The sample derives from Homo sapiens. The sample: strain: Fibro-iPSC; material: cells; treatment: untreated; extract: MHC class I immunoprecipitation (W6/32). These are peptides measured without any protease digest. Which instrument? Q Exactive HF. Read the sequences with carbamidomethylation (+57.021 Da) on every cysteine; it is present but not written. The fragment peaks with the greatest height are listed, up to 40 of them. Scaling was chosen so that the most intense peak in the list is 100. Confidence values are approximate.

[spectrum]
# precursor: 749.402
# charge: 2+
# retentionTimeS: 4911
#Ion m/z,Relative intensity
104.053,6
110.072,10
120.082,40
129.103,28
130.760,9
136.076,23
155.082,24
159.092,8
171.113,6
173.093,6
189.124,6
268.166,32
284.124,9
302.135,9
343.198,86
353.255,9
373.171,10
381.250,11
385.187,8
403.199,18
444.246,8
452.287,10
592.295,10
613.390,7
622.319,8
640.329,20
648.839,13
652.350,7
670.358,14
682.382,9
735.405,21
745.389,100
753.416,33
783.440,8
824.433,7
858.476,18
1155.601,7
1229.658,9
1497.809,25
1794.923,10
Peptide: ATEAPGLIPGFTPGLG [very high]
PTMs: none | Calculated mass: 1496.7875 Da | Residues the ladder does not order: A1-T2, P5-L7, P9-F11, P13-G14, L15-G16
What each peak is: immonium F = 120.08 | b2-H2O = 155.08 | y2-H2O = 171.11 | b2 = 173.09 | y2 = 189.12 | internal PGL = 268.17 | b3-H2O = 284.12 | b3 = 302.14 | y4 = 343.20 | b4 = 373.17 | internal PGLI = 381.25 | internal PGFT = 403.20 | y5 = 444.25 | b7-H2O = 622.32 | b7 = 640.33 | b8-H2O = 735.41 | y8 = 745.39 | b8 = 753.42 | y9 = 858.48 | b12 = 1155.60